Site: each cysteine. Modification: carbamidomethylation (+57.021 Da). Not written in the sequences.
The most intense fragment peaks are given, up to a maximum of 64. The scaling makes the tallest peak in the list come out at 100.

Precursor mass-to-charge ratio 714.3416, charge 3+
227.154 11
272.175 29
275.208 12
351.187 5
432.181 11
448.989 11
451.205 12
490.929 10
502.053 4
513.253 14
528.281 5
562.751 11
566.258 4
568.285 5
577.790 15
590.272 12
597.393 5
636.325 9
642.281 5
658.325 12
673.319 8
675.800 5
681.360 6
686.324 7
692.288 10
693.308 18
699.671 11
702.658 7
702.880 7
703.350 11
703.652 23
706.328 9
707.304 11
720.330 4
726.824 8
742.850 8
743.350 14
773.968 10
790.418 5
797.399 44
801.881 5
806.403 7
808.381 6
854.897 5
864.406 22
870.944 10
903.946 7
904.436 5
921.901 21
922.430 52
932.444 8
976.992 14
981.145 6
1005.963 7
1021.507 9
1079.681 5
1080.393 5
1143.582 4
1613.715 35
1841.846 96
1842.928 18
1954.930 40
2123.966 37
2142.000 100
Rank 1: WLDLENSEHVENVCLQR (prob. 90%)
Formula: C91H141N27O31S | Mass error: +1.0 ppm | Share of listed intensity explained: 21% | Bond coverage: 6 of 16 | Precursor neutral mass: 2140.003 Da
Explained peaks: [(1841.846, "y15+"), (1954.930, "y16+"), (272.175, "a2+"), (577.790, "y9++"), (562.751, "b9++"), (742.850, "y12++"), (528.281, "b4+")]

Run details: This one is from Saccharomyces cerevisiae. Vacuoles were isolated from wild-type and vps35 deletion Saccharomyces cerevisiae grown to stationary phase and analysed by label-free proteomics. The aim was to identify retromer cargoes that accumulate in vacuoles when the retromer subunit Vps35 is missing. Recorded for this sample: strain: BY4741; material: isolated vacuoles; genotype: vps35 deletion; time: stationary phase. The proteins had been digested by trypsin. The instrument was timsTOF Pro.